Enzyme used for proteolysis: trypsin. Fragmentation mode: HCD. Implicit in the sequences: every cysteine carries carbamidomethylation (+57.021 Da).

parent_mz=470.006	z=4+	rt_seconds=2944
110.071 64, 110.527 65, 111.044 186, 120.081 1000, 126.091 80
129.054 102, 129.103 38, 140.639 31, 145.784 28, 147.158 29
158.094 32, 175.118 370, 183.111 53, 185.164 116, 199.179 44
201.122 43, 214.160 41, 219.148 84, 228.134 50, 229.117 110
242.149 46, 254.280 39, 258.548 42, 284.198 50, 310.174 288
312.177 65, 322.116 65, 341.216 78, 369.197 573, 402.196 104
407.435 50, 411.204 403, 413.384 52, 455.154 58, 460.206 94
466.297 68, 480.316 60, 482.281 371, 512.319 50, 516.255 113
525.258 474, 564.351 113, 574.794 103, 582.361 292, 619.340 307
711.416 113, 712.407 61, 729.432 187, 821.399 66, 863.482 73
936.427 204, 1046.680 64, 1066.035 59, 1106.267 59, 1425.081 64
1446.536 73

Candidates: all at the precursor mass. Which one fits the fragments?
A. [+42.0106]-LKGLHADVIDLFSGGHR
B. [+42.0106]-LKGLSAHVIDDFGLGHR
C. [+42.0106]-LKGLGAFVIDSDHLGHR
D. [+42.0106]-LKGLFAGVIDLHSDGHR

The peptide is [+42.0106]-LKGLGAFVIDSDHLGHR (C). Matched fragment ions of the b and y series: 5 for A, 6 for B, 15 for C and 11 for D.

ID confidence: firm
Ions assigned: 110.071 is immonium H | 120.081 is immonium F | 158.094 is y1-NH3 | 175.118 is y1 | 201.122 is int. ID-CO | 228.134 is int. GLG | 229.117 is int. ID | 242.149 is int. LGA | 284.198 is b2 | 310.174 is y5++ | 312.177 is y2 | 341.216 is b3 | 369.197 is y3 | 402.196 is y7-H2O++ | 411.204 is y7++ | 455.154 is int. DSDH | 460.206 is y8-NH3++ | 482.281 is y4 | 516.255 is y9-H2O++ | 525.258 is y9++ | 564.351 is b6-H2O | 574.794 is y10++ | 582.361 is b6 | 619.340 is y5 | 711.416 is b7-H2O | 712.407 is b7-NH3 | 729.432 is b7 | 821.399 is y7 | 936.427 is y8